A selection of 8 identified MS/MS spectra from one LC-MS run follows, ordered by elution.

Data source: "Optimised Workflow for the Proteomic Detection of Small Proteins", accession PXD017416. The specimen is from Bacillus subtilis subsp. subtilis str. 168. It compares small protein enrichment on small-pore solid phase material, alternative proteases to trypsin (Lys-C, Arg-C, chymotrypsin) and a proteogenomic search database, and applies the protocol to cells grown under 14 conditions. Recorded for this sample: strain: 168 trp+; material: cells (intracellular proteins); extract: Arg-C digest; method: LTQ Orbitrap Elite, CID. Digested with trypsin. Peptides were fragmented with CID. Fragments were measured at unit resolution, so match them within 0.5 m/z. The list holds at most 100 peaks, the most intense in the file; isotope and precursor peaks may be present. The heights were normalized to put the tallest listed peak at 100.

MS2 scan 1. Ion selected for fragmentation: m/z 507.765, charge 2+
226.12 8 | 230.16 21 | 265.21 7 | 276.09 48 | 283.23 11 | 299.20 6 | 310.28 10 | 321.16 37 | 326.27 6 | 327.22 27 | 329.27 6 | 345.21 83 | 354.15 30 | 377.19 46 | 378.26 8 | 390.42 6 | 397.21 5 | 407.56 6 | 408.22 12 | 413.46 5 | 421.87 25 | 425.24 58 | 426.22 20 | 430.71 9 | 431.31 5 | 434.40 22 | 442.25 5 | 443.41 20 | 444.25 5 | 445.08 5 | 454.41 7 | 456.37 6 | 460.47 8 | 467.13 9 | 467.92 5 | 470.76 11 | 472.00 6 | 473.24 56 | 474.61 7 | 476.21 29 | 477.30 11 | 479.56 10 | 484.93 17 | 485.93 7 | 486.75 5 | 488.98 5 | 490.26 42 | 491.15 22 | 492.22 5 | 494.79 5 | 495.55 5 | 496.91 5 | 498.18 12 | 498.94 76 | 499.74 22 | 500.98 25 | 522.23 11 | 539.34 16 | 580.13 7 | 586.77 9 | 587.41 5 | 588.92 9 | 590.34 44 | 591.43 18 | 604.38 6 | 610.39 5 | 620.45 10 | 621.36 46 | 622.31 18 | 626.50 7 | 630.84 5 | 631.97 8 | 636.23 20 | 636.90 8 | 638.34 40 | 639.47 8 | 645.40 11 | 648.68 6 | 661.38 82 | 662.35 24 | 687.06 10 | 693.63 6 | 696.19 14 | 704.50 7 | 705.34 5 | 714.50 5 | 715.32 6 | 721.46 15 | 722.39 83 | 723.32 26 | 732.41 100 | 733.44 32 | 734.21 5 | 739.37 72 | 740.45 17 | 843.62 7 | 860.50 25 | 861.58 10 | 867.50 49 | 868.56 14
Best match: GPQAANVTKE (confident)
From protein: Cold shock protein CspB (cspB, P32081)
Taxon: Bacillus subtilis
Marked peaks: 276.09 y2; 377.19 y3; 476.21 y4; 590.34 y5; 661.38 y6; 732.41 y7; 860.50 y8; 430.71 y8++; 283.23 b3; 354.15 b4; 425.24 b5; 539.34 b6; 638.34 b7; 739.37 b8; 867.50 b9; 714.50 y7-H2O; 265.21 b3-H2O; 408.22 b5-NH3; 522.23 b6-NH3; 621.36 b7-NH3; 721.46 b8-H2O; 722.39 b8-NH3; 326.27 a4; 397.21 a5; 610.39 a7; 498.94 parent-H2O++; 378.26 y3 iso1; 426.22 b5 iso1; 477.30 y4 iso1; 591.43 y5 iso1; 622.31 b7-NH3 iso1; 639.47 b7 iso1; 662.35 y6 iso1; 723.32 b8-NH3 iso1; 733.44 y7 iso1; 740.45 b8 iso1; 861.58 y8 iso1; 868.56 b9 iso1

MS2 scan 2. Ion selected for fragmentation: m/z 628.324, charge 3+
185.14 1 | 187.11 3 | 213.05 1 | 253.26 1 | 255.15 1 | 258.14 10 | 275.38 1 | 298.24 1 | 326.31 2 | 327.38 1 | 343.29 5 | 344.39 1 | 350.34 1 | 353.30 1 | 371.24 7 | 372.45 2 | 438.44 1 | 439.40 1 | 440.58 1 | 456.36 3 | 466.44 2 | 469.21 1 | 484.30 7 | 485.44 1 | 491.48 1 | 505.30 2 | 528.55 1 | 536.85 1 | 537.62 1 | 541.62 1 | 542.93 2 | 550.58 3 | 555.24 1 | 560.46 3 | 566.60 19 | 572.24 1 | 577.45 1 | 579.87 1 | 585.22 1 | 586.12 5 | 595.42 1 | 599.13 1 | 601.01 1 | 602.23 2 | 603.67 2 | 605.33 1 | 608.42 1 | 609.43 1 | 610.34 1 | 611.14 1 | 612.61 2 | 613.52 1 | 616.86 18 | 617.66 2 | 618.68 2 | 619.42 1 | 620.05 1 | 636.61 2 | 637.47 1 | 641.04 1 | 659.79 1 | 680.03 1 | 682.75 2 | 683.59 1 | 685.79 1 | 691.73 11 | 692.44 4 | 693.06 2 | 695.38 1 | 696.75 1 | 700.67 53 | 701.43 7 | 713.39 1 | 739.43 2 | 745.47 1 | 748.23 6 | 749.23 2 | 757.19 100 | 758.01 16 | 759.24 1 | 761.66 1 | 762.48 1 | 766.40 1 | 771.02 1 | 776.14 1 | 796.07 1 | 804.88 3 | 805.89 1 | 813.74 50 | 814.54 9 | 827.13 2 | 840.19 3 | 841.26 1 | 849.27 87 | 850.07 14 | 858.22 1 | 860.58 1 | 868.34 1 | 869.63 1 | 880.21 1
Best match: GEALIQTAYGEMKSEKK (confident)
From protein: Transcription attenuation protein MtrB (mtrB, P19466)
Taxon: Bacillus subtilis
Marked peaks: 550.58 y9++; 586.12 y10++; 700.67 y12++; 757.19 y13++; 813.74 y14++; 849.27 y15++; 566.60 y15+++; 187.11 b2; 258.14 b3; 371.24 b4; 484.30 b5; 343.29 a4; 456.36 a5; 691.73 y12-H2O++ or y12-NH3++; 485.44 b5 iso1

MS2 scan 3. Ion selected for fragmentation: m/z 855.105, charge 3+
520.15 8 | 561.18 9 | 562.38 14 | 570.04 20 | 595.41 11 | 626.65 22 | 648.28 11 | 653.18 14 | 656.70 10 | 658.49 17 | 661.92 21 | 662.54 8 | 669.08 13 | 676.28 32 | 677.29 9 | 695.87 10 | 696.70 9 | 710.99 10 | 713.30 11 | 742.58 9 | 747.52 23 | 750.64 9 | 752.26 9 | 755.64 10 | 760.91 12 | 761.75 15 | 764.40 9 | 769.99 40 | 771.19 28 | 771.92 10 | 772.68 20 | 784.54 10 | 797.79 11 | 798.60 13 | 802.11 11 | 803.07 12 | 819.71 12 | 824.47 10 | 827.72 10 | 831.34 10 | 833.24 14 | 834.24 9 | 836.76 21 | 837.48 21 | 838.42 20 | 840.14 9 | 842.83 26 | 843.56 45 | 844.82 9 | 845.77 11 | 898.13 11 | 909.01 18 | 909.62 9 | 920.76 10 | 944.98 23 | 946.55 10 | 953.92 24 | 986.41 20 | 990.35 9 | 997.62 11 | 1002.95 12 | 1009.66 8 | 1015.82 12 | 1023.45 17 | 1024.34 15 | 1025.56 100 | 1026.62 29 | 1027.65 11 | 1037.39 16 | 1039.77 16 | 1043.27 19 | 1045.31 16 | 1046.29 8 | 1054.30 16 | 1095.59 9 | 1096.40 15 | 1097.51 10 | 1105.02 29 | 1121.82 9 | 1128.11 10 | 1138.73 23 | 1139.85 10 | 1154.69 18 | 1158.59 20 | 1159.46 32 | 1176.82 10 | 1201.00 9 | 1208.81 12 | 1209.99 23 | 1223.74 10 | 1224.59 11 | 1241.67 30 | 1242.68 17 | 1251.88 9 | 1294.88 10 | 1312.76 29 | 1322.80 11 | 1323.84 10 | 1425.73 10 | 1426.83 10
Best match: LVKTTDPLGNVLASEYDANSNLTK (confident)
From protein: tRNA nuclease WapA (wapA, Q07833)
Taxon: Bacillus subtilis
Marked peaks: 562.38 y5; 676.28 y6; 747.52 y7; 1025.56 y9; 1154.69 y10; 1241.67 y11; 1312.76 y12; 1425.73 y13; 658.49 b6; 1138.73 b11; 570.04 b11++; 1251.88 b12; 626.65 b12++; 1322.80 b13; 769.99 b15++; 909.01 b17++; 1045.31 b20++; 1224.59 y11-NH3; 677.29 y6 iso1; 1026.62 y9 iso1; 1139.85 b11 iso1; 1242.68 y11 iso1; 1323.84 b13 iso1; 1426.83 y13 iso1

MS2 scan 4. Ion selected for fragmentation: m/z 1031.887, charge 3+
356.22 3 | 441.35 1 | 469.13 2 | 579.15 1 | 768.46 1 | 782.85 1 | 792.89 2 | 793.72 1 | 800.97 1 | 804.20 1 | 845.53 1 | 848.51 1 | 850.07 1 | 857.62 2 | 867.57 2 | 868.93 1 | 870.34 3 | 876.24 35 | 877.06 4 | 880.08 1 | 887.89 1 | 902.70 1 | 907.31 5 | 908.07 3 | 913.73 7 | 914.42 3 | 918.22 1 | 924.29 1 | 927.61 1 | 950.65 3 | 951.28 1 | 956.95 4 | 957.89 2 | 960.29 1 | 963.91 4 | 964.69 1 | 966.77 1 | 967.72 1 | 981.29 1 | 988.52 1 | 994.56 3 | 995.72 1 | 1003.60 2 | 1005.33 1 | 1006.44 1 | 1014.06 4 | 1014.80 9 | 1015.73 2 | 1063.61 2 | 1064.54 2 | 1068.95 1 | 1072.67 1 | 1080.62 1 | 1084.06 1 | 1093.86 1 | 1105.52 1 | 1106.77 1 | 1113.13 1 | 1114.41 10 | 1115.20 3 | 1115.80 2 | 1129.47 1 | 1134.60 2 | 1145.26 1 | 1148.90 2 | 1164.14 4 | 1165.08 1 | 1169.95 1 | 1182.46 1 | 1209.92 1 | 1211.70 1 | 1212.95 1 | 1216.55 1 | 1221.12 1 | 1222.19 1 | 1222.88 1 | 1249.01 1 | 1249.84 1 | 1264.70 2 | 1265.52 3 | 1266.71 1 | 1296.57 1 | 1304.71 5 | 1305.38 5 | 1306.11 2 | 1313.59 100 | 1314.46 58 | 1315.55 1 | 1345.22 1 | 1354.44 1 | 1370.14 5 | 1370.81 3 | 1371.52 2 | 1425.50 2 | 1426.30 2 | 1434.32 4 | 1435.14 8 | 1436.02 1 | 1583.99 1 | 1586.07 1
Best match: LLEIPSDVTVTLNDNNTVAVKGPKGELTR (fairly confident)
From protein: Large ribosomal subunit protein uL6 (rplF, P46898)
Taxon: Bacillus subtilis
Marked peaks: 907.31 y17++; 963.91 y18++; 1014.06 y19++; 1114.41 y21++; 1313.59 y25++; 876.24 y25+++; 913.73 y26+++; 1434.32 y27++; 356.22 b3; 469.13 b4

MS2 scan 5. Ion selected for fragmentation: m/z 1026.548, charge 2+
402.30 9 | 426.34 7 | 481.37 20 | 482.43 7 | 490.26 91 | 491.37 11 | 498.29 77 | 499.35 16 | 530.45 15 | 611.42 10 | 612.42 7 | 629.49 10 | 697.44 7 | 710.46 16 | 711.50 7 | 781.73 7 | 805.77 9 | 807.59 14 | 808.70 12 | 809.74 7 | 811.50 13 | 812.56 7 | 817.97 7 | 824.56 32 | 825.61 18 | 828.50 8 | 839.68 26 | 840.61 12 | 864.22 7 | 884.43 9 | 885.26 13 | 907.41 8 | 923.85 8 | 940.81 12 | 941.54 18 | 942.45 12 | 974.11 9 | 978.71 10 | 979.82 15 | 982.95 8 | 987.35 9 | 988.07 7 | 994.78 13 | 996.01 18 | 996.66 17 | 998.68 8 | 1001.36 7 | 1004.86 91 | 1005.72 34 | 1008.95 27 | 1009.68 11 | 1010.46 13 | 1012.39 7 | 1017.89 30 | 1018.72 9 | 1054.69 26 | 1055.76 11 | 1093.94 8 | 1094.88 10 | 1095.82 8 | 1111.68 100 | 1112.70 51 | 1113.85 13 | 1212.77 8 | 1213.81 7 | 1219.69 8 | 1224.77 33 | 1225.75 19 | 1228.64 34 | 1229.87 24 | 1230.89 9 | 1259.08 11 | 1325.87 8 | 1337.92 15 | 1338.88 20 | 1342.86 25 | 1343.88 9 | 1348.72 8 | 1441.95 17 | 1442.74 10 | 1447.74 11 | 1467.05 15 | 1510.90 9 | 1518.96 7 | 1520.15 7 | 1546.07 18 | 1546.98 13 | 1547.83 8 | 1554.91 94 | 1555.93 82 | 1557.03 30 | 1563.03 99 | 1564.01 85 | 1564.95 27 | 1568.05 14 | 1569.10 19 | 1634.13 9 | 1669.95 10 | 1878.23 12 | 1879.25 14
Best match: RLIDIVNPTPQTVDALMR (fairly confident)
From protein: Small ribosomal subunit protein uS10 (rpsJ, P21471)
Taxon: Bacillus subtilis
Marked peaks: 490.26 y4; 1228.64 y11; 1342.86 y12; 1441.95 y13; 1554.91 y14; 1669.95 y15; 498.29 b4; 611.42 b5; 710.46 b6; 824.56 b7; 1348.72 b12; 1447.74 b13; 1563.03 b14; 1634.13 b15; 402.30 y3-NH3; 1012.39 y9-H2O; 481.37 b4-NH3; 807.59 b7-NH3; 1017.89 parent-H2O++; 482.43 b4-NH3 iso1; 491.37 y4 iso1; 499.35 b4 iso1; 711.50 b6 iso1; 825.61 b7 iso1; 1343.88 y12 iso1; 1555.93 y14 iso1; 1564.01 b14 iso1

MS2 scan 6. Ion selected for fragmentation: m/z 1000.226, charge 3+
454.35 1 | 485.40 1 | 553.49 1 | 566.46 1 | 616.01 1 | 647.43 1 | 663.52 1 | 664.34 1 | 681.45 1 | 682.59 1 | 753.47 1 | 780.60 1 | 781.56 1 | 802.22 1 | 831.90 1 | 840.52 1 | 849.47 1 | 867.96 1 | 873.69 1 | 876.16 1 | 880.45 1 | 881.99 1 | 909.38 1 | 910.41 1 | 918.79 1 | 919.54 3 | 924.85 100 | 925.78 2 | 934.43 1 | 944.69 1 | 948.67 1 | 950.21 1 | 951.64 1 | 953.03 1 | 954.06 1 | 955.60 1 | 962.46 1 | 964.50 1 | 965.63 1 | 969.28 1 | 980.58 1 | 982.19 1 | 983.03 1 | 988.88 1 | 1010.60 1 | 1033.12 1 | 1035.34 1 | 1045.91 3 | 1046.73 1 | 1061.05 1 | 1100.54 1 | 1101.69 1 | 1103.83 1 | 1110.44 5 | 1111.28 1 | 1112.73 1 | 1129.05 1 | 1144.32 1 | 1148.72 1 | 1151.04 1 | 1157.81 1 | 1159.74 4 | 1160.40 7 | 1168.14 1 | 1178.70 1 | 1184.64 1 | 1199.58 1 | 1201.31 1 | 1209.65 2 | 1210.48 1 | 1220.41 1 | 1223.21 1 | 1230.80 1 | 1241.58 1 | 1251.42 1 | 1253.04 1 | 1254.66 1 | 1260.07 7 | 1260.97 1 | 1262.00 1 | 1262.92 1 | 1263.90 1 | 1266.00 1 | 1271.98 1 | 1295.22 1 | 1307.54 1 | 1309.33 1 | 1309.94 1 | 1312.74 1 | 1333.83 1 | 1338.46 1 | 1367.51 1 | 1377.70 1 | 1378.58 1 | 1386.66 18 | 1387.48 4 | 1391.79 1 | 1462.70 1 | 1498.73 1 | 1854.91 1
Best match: NIPGVTVVEANGINVLDVVNHEKLLITK (fairly confident)
From protein: Large ribosomal subunit protein uL4 (rplD, P42921)
Taxon: Bacillus subtilis
Marked peaks: 1045.91 y19++; 1110.44 y20++; 1159.74 y21++; 1209.65 y22++; 1260.07 y23++; 1386.66 y26++; 924.85 y16++ or y26+++

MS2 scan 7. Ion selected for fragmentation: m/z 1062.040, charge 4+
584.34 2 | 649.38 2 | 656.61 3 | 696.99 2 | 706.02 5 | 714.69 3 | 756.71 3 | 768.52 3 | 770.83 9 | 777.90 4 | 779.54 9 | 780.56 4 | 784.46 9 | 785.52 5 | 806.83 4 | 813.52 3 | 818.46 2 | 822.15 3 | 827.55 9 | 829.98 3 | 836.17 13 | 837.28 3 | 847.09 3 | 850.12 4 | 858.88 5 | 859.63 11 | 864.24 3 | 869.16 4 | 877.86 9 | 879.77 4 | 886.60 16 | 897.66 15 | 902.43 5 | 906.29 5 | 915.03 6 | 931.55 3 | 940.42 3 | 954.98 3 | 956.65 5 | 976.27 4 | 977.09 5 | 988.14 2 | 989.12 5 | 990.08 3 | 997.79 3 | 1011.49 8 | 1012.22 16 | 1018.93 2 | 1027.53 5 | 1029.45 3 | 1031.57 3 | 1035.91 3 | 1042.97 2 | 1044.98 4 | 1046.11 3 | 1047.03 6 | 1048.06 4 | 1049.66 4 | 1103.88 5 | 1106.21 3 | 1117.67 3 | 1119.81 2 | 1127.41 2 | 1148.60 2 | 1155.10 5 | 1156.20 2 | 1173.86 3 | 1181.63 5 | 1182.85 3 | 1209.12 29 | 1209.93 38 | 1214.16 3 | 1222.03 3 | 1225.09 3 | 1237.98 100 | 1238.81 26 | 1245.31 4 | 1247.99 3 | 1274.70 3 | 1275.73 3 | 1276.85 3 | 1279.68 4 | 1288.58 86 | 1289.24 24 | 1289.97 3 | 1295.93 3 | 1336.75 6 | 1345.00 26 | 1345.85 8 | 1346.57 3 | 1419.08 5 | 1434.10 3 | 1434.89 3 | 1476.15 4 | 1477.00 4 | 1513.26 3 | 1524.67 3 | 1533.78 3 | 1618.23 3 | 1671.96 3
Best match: RAVEQAELNGLNDFLTGPNAIAFSTEDVVAPAKVLNDFAK (fairly confident)
From protein: Large ribosomal subunit protein uL10 (rplJ, P42923)
Taxon: Bacillus subtilis
Marked peaks: 1173.86 y11; 1209.12 y23++; 1237.98 y24++; 1288.58 y25++; 1345.00 y26++; 584.34 b5; 784.46 b7; 897.66 b8; 1011.49 b9; 1181.63 b11; 779.54 b14++; 836.17 b15++; 886.60 b16++; 785.52 b7 iso1

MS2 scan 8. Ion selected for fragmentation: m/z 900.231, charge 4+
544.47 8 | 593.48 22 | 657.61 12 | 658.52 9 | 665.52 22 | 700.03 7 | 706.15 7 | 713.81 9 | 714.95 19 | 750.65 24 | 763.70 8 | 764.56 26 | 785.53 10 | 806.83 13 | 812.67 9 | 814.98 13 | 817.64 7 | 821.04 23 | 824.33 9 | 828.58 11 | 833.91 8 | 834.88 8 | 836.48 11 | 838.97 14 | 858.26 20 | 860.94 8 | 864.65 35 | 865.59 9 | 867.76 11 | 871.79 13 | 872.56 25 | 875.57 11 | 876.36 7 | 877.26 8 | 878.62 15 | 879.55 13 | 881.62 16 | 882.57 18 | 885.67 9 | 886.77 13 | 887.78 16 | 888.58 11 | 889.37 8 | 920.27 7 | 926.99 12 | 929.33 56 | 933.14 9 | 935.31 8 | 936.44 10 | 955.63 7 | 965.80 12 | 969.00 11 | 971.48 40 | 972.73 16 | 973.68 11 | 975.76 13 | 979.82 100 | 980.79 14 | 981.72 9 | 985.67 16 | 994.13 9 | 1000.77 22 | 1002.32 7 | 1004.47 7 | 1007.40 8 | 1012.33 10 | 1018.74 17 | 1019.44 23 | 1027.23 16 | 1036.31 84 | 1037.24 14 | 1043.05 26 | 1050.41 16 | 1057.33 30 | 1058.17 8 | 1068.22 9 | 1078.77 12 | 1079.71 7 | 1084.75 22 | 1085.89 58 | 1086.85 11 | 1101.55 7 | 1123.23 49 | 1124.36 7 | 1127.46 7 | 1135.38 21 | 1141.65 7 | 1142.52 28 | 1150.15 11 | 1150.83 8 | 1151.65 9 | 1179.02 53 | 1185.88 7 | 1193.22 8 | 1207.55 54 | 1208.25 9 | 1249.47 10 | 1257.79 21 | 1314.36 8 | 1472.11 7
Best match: KAMLEDIAVLTGGEVITEDLGLDLKSTQIAQLGR (confident)
From protein: Chaperonin GroEL (groEL, P28598)
Taxon: Bacillus subtilis
Marked peaks: 544.47 y5; 657.61 y6; 785.53 y7; 886.77 y8; 1101.55 y10; 864.65 y16++; 929.33 y17++; 979.82 y18++; 1036.31 y19++; 1085.89 y20++; 1150.15 y21++; 1179.02 y22++; 1207.55 y23++; 1257.79 y24++; 1314.36 y25++; 872.56 b8; 971.48 b9; 1185.88 b11; 593.48 b11++; 714.95 b14++; 764.56 b15++; 821.04 b16++; 871.79 b17++; 1050.41 b20++; 1078.77 b21++; 1135.38 b22++; 1123.23 b32+++; 955.63 y9-H2O; 920.27 y17-H2O++